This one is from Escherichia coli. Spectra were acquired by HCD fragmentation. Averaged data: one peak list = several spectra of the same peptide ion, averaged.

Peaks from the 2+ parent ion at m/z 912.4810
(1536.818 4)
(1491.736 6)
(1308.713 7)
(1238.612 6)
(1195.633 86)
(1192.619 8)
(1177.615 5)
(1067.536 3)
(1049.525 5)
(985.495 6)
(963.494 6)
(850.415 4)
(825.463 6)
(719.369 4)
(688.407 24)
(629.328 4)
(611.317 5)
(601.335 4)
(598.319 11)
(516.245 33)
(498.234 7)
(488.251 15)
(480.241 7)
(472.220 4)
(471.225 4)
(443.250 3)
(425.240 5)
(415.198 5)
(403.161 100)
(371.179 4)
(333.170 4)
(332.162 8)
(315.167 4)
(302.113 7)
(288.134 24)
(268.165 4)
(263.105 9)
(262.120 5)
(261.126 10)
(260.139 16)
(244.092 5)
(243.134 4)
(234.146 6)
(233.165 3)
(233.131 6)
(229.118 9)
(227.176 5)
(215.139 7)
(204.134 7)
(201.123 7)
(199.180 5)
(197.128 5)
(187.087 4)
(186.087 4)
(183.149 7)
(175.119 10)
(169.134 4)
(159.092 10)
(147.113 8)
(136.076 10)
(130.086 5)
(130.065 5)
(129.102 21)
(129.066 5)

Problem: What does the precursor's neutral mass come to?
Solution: Evaluating 2 × (m/z − 1.00728) gives 1822.947 Da.

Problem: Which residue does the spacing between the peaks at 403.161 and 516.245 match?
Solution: The difference is 113.084, which corresponds to leucine or isoleucine (L/I), residue mass 113.084.

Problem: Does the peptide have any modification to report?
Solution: Yes. Modification entry: carbamidomethylation on C8.

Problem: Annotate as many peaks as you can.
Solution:
y1-H2O: 129.102
y1-NH3: 130.086
y1: 147.113
imm. W: 159.092
internal-LI-CO: 199.180
internal-LS: 201.123
internal-LI: 227.176
internal-DL: 229.118
y2: 234.146
a2: 260.139
b2: 288.134
internal-WD: 302.113
internal-MLS: 332.162
internal-PLC[Carbamidomethyl]: 371.179
b3: 403.161
internal-WDL: 415.198
a4: 488.251
b4-H2O: 498.234
b4: 516.245
y10 2+: 598.319
a5: 601.335
b5-H2O: 611.317
b5: 629.328
y6: 688.407
y7: 825.463
y8: 985.495
y10-H2O: 1177.615
y10: 1195.633
y11: 1308.713
y13: 1536.818

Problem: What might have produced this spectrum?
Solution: TWDLIPLC[Carbamidomethyl]HPLMLSK
Probability: 99%

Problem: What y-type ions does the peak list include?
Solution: y1, y2, y6, y7, y8, y10, y11 and y13.

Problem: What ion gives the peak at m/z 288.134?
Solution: m/z 288.134 is assigned as b2, that is, the first 2 residues (TW), charge 1+.

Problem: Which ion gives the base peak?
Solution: m/z 403.161 corresponds to b3, i.e. the first 3 residues (TWD), charge 1+.

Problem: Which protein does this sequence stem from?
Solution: Cyclic pyranopterin monophosphate synthase (moaC, P0A738), residues 69 to 83.